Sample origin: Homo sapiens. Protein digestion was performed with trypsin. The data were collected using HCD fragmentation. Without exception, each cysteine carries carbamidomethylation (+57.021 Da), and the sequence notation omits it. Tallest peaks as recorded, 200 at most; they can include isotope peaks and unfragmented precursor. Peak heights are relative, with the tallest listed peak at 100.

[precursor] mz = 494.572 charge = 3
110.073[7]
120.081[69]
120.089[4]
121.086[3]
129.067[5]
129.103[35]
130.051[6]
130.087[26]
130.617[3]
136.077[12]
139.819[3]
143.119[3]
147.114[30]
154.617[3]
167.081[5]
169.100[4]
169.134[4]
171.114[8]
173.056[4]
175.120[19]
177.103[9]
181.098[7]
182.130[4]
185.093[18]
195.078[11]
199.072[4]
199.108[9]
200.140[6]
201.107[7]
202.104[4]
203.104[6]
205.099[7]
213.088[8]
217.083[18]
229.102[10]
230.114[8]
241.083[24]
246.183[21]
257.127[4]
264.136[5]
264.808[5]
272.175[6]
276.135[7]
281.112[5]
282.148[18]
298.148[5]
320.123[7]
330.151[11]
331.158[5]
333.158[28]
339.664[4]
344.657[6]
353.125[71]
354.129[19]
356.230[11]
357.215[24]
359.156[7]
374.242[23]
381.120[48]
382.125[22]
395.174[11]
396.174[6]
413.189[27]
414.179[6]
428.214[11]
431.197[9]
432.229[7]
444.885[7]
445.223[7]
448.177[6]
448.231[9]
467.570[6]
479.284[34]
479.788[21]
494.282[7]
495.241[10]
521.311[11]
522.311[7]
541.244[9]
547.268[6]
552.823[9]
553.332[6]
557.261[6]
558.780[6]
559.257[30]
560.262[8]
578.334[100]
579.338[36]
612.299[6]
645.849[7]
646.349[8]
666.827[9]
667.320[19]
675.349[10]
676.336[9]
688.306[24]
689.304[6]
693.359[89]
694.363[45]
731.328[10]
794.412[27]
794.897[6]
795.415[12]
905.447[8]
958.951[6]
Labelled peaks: 147.114 -> y(1) +K, 246.183 -> y(2) +V, 374.242 -> y(3) +Q, 521.311 -> y(4) +F, 578.334 -> y(5) +G, 693.359 -> y(6) +D, 794.412 -> y(7) +T, 229.102 -> b(2) +MP, 330.151 -> b(3) +T, 431.197 -> b(4) +T, 559.257 -> b(5) +Q, 688.306 -> b(6) +E, 129.103 -> y(1)-H2O, 130.087 -> y(1)-NH3, 356.230 -> y(3)-H2O, 357.215 -> y(3)-NH3, 675.349 -> y(6)-H2O, 676.336 -> y(6)-NH3, 905.447 -> y(8)-H2O, 666.827 -> y(12)-H2O++, 667.320 -> y(12)-NH3++, 413.189 -> b(4)-H2O, 541.244 -> b(5)-H2O, 201.107 -> a(2), 171.114 -> internal PT-CO, 173.056 -> internal DG, 177.103 -> internal GF-CO, 181.098 -> internal PT-H2O, 185.093 -> internal TT-H2O, 199.072 -> internal TD-H2O, 199.108 -> internal PT, 203.104 -> internal TT, 205.099 -> internal GF, 217.083 -> internal TD, 230.114 -> internal TQ, 276.135 -> internal FQ, 333.158 -> internal GFQ, 359.156 -> internal TQE, 428.214 -> internal PTTQ, 432.229 -> internal GFQV, 557.261 -> internal PTTQE, 120.081 -> immonium F, 121.086 -> immonium F M+1, 522.311 -> y(4) M+1, 560.262 -> b(5) M+1, 579.338 -> y(5) M+1, 689.304 -> b(6) M+1, 694.363 -> y(6) M+1, 795.415 -> y(7) M+1
Proposed sequence: MPTTQETDGFQVK, very high
Calculated mass: 1480.6868 Da | Protein: SWI/SNF-related matrix-associated actin-dependent regulator of chromatin subfamily D member 2 (SMARCD2, Q92925) | Protein positions: 277-289 | Neutral mass: 1480.694 Da | Order not shown by the fragments: M1-P2